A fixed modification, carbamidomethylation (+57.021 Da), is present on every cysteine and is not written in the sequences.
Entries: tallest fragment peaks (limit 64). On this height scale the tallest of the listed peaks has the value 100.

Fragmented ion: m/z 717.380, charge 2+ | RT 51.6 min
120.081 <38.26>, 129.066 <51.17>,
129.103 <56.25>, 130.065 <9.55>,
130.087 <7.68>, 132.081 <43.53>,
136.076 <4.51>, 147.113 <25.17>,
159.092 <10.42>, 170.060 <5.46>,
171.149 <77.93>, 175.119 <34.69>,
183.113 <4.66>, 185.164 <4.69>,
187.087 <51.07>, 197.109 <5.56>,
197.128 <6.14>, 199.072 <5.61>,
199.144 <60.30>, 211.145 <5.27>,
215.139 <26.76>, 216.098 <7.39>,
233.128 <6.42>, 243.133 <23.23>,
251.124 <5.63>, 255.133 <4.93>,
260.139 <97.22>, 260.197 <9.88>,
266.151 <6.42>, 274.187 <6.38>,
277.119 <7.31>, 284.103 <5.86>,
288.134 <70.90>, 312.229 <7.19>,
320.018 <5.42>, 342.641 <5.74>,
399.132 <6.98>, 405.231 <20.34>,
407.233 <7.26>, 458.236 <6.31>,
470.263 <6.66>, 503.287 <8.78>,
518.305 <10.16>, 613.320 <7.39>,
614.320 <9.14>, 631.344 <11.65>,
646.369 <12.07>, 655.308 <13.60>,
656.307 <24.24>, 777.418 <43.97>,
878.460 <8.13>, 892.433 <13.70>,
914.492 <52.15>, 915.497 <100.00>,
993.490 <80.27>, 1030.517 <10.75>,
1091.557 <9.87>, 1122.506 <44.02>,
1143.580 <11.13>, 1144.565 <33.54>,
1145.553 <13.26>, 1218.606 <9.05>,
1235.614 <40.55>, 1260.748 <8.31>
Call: VVIETDMQIMVR
Probability: 99%
PTMs: none
Calculated mass: 1432.7418 Da
Share of listed intensity explained: 32%
Cleavages seen: 10 of 11
Species: Homo sapiens
Measured neutral mass: 1432.745 Da
Order not fixed by the main ion series: none
Ion assignments: 175.119: y1, 274.187: y2, 405.231: y3, 518.305: y4, 646.369: y5, 777.418: y6, 892.433: y7, 993.490: y8, 1122.506: y9, 1235.614: y10, 199.144: b2, 312.229: b3, 1218.606: y10-NH3, 171.149: a2

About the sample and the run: Taxon: Homo sapiens. Precursor fragmentation: HCD.